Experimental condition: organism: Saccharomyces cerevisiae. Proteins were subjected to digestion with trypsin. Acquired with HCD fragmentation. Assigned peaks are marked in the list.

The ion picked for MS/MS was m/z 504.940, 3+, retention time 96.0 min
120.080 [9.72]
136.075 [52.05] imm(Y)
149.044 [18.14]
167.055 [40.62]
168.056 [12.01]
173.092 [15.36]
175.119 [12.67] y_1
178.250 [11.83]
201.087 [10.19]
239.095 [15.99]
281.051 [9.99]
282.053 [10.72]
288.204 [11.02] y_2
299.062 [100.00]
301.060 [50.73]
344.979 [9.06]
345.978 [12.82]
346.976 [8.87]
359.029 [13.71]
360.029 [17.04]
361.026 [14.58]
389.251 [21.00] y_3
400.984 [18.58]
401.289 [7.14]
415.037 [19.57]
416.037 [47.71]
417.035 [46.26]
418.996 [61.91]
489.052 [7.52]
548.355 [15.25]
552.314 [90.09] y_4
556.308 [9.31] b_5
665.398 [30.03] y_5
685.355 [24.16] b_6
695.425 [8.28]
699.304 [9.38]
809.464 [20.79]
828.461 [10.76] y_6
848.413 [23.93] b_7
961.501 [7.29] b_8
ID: KNALEEYIYTLR - 99%
Elemental formula: C69H109N17O21
Calculated mass: 1511.7984 Da
Neutral mass: 1511.798 Da
Residues whose order the peaks leave open: K1-E5